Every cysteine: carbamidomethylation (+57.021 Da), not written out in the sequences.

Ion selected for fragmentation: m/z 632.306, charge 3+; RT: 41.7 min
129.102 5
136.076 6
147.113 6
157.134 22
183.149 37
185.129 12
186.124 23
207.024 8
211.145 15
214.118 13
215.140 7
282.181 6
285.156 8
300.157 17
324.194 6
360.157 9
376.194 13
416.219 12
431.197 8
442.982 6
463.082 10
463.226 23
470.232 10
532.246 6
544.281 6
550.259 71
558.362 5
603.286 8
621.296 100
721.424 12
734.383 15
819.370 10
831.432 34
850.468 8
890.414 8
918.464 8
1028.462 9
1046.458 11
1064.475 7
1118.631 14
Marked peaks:
ion	m/z
y3 +SNR	376.19
y4 +S	463.23
y5 +S	550.26
y6 +A	621.30
y7 +I	734.38
y8 +P	831.43
y8 2+	416.22
y9 +S	918.46
b2 +AL	185.13
b3 +D	300.16
b4 +M	431.20
b5 +L	544.28
b7 +QM[+15.9949]	819.37
b8 +A	890.41
b10 +SS	1064.48
y5-H2O	532.25
y6-H2O	603.29
b10-H2O	1046.46
a2	157.13
int. PI-CO	183.15
int. PI	211.15
int. PIA	282.18
int. LDM	360.16
Suggested sequence: ALDMLQM[+15.9949]ASSPIASSSNR (99%)
Formula: C76H131N23O29S2
Calculated monoisotopic mass: 1893.8924 Da
Intensity explained: 75%
Bond coverage: 13 of 17

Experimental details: The analysed material came from Homo sapiens. Cleaved with trypsin. Dissociation method: HCD.